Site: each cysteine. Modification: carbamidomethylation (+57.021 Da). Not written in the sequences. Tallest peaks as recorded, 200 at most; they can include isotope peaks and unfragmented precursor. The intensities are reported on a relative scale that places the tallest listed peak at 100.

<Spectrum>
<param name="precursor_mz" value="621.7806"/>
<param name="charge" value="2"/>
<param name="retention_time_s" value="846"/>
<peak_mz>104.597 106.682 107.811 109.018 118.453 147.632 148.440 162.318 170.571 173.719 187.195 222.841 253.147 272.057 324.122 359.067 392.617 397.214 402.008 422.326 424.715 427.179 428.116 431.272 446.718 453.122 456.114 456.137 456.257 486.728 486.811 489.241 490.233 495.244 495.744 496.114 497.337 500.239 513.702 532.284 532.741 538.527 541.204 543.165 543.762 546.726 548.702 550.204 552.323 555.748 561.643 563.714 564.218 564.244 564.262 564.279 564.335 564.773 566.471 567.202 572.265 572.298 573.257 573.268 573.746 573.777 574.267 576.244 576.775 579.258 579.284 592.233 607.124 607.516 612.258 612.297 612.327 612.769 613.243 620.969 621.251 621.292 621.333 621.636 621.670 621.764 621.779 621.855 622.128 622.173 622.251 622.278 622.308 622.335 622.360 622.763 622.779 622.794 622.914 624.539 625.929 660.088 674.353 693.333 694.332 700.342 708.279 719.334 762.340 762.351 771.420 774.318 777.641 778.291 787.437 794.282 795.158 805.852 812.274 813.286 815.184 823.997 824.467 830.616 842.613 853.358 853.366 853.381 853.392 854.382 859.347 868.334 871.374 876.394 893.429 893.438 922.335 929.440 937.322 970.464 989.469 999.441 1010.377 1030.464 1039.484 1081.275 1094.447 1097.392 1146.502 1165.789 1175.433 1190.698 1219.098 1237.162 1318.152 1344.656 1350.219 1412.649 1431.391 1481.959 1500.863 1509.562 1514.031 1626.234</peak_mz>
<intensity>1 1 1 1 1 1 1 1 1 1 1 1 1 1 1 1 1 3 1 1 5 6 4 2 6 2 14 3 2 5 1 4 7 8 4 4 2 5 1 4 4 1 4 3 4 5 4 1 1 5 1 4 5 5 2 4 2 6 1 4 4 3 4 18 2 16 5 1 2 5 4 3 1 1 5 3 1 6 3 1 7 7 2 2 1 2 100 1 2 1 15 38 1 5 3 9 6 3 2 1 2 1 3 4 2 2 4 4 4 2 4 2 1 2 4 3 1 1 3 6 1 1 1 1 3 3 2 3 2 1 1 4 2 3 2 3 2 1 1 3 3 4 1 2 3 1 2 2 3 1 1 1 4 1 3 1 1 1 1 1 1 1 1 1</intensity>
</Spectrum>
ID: PDY[+79.9663]LGADQRK, probability 90%
Elemental formula: C50H80N15O20P
Mass error: +2.0 ppm
Bond coverage: 4 of 9
Source protein: 26S proteasome regulatory subunit 7 (PSMC2, P35998)
Residues: 2-11
Protein's organism: Homo sapiens
Observed mass: 1241.547 Da
Stretches of unproven order: P1-D2, G5-D7, Q8-K10
Fragment matches:
428.116,a3
431.272,y3
456.114,b3
564.244,y9-H2O 2+
612.769,p-H2O 2+
621.779,p 2+
674.353,y6
787.437,y7
812.274,b7
922.335,b8-H2O
1030.464,y8

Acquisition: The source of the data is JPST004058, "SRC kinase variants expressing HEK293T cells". Sample from Homo sapiens. Recorded for this sample: strain: HEK293T; material: cell lysate; extract: TiO2 phosphopeptide enrichment. Proteins were subjected to digestion with trypsin.